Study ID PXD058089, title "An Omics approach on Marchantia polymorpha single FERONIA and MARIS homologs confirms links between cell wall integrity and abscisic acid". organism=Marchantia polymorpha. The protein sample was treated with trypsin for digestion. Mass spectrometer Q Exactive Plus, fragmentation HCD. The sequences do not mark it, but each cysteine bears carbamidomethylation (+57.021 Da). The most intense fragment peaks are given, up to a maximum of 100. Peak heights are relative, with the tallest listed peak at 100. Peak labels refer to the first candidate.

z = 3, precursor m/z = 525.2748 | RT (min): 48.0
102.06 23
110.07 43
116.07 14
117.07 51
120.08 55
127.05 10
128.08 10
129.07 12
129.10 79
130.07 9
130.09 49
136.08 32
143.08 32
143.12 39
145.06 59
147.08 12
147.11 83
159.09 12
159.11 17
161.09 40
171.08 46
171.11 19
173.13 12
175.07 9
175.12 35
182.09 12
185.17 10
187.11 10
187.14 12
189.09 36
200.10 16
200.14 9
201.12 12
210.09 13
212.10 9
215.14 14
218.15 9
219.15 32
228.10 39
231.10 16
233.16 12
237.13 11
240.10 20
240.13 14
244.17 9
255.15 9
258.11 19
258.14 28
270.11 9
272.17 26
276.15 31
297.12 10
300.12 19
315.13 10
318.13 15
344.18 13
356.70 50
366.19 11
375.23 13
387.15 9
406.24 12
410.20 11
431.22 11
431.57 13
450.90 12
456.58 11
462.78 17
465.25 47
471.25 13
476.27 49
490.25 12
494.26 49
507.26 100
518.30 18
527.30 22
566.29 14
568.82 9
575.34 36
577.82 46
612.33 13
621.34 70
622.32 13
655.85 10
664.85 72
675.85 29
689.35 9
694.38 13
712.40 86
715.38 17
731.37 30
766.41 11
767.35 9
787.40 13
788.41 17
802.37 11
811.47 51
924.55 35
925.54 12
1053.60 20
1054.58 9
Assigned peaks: y1 147.11, y2 276.15, y3 375.23, y4 476.27, y5 575.34, y6 712.40, y6(2+) 356.70, y7 811.47, y7(2+) 406.24, y8 924.55, y8(2+) 462.78, y9 1053.60, y9(2+) 527.30, y10(2+) 577.82, y11(2+) 621.34, y12(2+) 664.85, y13(2+) 715.38, b2 145.06, y1-H2O 129.10, y1-NH3 130.09, y2-H2O 258.14, y10-H2O(2+) 568.82, y11-H2O(2+) 612.33, y12-H2O(2+) 655.85, b2-H2O 127.05, b3-H2O 228.10, b4-H2O 315.13, a2 117.07, prec(2+) 787.40, int SS-CO 147.08, int ST-CO 161.09, int ST-H2O 171.08, int VT-CO 173.13, int SS 175.07, int ST 189.09, int VT 201.12, int TE 231.10, int VH 237.13, int STE-H2O 300.12, int STE 318.13, int STEL 431.22, imm. E 102.06, imm. H 110.07
Candidates, best first:
  GSTSSTELVHVTVEK - 99%
Molecular formula: C66H112N18O26; Theoretical neutral mass: 1572.7995 Da; Precursor error: +1.9 ppm; Backbone bonds with an ion: 13 of 14; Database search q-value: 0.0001; Neutral mass: 1572.803 Da; Order not shown by the fragments: G1-S2